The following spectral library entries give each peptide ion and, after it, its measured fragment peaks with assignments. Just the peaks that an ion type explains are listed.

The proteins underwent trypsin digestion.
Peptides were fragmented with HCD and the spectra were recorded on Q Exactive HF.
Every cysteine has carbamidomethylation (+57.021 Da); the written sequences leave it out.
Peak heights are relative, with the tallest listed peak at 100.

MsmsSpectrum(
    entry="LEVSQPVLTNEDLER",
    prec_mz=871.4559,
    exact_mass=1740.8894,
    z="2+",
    peaks=[
    (175.118, 4, "y1"),
    (187.106, 2, "internal VS"),
    (197.127, 2, "internal PV"),
    (215.138, 7, "a2"),
    (216.098, 4, "internal SQ"),
    (243.133, 27, "b2"),
    (297.155, 2, "internal VSQ-H2O"),
    (310.211, 1, "internal PVL"),
    (315.166, 4, "internal VSQ"),
    (342.201, 9, "b3"),
    (411.222, 3, "b4-H2O"),
    (417.246, 2, "y3"),
    (428.248, 3, "internal VLTN"),
    (429.234, 5, "b4"),
    (458.223, 3, "internal LTNE"),
    (529.299, 2, "a5"),
    (532.272, 1, "y4"),
    (539.279, 4, "b5-H2O"),
    (540.270, 2, "b5-NH3"),
    (557.292, 4, "b5"),
    (584.296, 2, "y10-H2O²⁺"),
    (593.309, 8, "y10²⁺"),
    (648.327, 3, "y11-H2O²⁺"),
    (750.380, 1, "y13²⁺"),
    (775.349, 6, "y6"),
    (876.403, 13, "y7"),
    (989.487, 12, "y8"),
    (1088.569, 5, "y9"),
    (1168.581, 2, "y10-NH3"),
    (1185.607, 100, "y10"),
    (1296.643, 2, "y11-NH3"),
    (1313.654, 5, "y11"),
    (1383.651, 2, "y12-NH3"),
    (1400.693, 14, "y12"),
    (1499.747, 4, "y13")
]
)
Estimated probability: 0.99

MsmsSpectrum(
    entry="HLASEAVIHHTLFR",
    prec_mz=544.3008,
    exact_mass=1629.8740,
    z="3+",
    peaks=[
    (120.081, 19, "immonium F"),
    (175.119, 22, "y1"),
    (215.139, 9, "internal TL"),
    (223.155, 91, "a2"),
    (239.114, 10, "internal HT"),
    (251.150, 100, "b2"),
    (288.121, 15, "internal ASE"),
    (304.177, 19, "b3-H2O"),
    (322.189, 13, "b3"),
    (328.188, 10, "y5-H2O²⁺"),
    (337.192, 31, "y5²⁺"),
    (359.156, 18, "internal ASEA"),
    (396.713, 8, "y6-H2O²⁺"),
    (405.721, 43, "y6²⁺"),
    (435.271, 13, "y3"),
    (462.266, 14, "y7²⁺"),
    (479.756, 8, "b9²⁺"),
    (536.318, 50, "y4"),
    (538.293, 16, "precursor-H2O³⁺"),
    (538.629, 18, "precursor-H2O³⁺ 13C"),
    (609.298, 31, "b6"),
    (655.356, 35, "b12²⁺"),
    (673.378, 95, "y5"),
    (681.865, 15, "y12-H2O²⁺"),
    (682.365, 16, "y12-NH3²⁺"),
    (690.871, 85, "y12²⁺"),
    (708.367, 47, "b7"),
    (747.412, 26, "y13²⁺"),
    (747.919, 32, "y13²⁺ 13C"),
    (810.437, 80, "y6"),
    (821.451, 29, "b8"),
    (923.517, 38, "y7"),
    (1022.583, 16, "y8")
]
)
Estimated probability: 0.99

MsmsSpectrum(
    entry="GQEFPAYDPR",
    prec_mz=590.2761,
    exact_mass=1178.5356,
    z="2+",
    peaks=[
    (84.045, 5, "immonium E-H2O"),
    (101.071, 3, "immonium Q"),
    (102.055, 3, "immonium E"),
    (120.081, 7, "immonium F"),
    (136.075, 7, "immonium Y"),
    (158.092, 3, "a2"),
    (169.061, 16, "b2-NH3"),
    (169.096, 3, "internal PA"),
    (175.119, 7, "y1"),
    (186.087, 36, "b2"),
    (249.124, 3, "internal EF-CO"),
    (255.145, 3, "y2-NH3"),
    (272.171, 100, "y2"),
    (277.118, 2, "internal EF"),
    (298.102, 8, "b3-NH3"),
    (315.129, 28, "b3"),
    (434.202, 3, "a4"),
    (445.174, 4, "b4-NH3"),
    (447.186, 11, "internal PAYD"),
    (462.198, 2, "b4"),
    (621.300, 3, "y5"),
    (718.349, 54, "y6"),
    (865.420, 13, "y7"),
    (994.462, 13, "y8")
]
)
Estimated probability: 0.99

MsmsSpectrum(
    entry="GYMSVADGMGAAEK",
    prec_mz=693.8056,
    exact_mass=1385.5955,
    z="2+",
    peaks=[
    (104.053, 35, "immonium M"),
    (129.102, 13, "y1-H2O"),
    (130.086, 4, "y1-NH3"),
    (136.075, 24, "immonium Y"),
    (147.112, 10, "y1"),
    (159.112, 5, "internal SV-CO"),
    (187.108, 4, "internal SV"),
    (191.084, 4, "internal MS-CO"),
    (193.097, 40, "a2"),
    (201.068, 4, "internal MS-H2O"),
    (219.079, 11, "internal MS"),
    (221.091, 30, "b2"),
    (258.144, 5, "y2-H2O"),
    (276.156, 3, "y2"),
    (300.136, 6, "internal MSV-H2O"),
    (318.145, 3, "internal MSV"),
    (347.193, 11, "y3"),
    (352.131, 8, "b3"),
    (389.181, 13, "internal MSVA"),
    (418.230, 6, "y4"),
    (421.152, 14, "b4-H2O"),
    (439.163, 6, "b4"),
    (475.253, 15, "y5"),
    (520.220, 6, "b5-H2O"),
    (606.286, 8, "y6"),
    (663.310, 31, "y7"),
    (684.802, 4, "precursor-H2O²⁺"),
    (778.340, 34, "y8"),
    (831.364, 4, "y9-H2O"),
    (849.374, 100, "y9"),
    (948.440, 31, "y10"),
    (1017.462, 4, "y11-H2O"),
    (1035.476, 54, "y11"),
    (1166.512, 12, "y12")
]
)
Estimated probability: 0.99